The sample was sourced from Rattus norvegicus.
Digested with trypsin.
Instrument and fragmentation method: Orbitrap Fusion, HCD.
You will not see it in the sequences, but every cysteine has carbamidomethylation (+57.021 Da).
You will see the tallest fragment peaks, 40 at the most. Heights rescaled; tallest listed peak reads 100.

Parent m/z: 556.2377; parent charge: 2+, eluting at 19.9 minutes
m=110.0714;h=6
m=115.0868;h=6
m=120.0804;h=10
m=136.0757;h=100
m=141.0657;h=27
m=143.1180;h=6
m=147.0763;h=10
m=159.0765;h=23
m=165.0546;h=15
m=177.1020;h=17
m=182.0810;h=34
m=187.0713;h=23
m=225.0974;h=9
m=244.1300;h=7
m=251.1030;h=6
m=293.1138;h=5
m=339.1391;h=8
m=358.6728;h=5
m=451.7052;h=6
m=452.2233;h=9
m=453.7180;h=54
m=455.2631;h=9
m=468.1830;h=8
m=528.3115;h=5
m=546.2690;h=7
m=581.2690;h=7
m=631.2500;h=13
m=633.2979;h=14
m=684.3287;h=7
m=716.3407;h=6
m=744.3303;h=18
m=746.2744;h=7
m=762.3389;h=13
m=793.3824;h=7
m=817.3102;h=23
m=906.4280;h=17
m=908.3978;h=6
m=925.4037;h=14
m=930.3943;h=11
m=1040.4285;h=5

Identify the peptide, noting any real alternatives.
ADYESHNLY
Confidence in the match: 99%
Could also be: none in contention

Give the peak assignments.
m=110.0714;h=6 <Imm-H>
m=115.0868;h=6 <none>
m=120.0804;h=10 <none>
m=136.0757;h=100 <Imm-Y>
m=141.0657;h=27 <none>
m=143.1180;h=6 <none>
m=147.0763;h=10 <none>
m=159.0765;h=23 <a(2)>
m=165.0546;h=15 <none>
m=177.1020;h=17 <none>
m=182.0810;h=34 <y(1)>
m=187.0713;h=23 <b(2)>
m=225.0974;h=9 <int. SH>
m=244.1300;h=7 <none>
m=251.1030;h=6 <none>
m=293.1138;h=5 <int. YE>
m=339.1391;h=8 <int. SHN>
m=358.6728;h=5 <none>
m=451.7052;h=6 <none>
m=452.2233;h=9 <int. SHNL>
m=453.7180;h=54 <none>
m=455.2631;h=9 <none>
m=468.1830;h=8 <int. ESHN>
m=528.3115;h=5 <none>
m=546.2690;h=7 <y(4)>
m=581.2690;h=7 <none>
m=631.2500;h=13 <none>
m=633.2979;h=14 <y(5)>
m=684.3287;h=7 <none>
m=716.3407;h=6 <none>
m=744.3303;h=18 <y(6)-H2O>
m=746.2744;h=7 <none>
m=762.3389;h=13 <y(6)>
m=793.3824;h=7 <none>
m=817.3102;h=23 <b(7)>
m=906.4280;h=17 <none>
m=908.3978;h=6 <none>
m=925.4037;h=14 <y(7)>
m=930.3943;h=11 <b(8)>
m=1040.4285;h=5 <y(8)>

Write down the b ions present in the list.
b2, b7 and b8.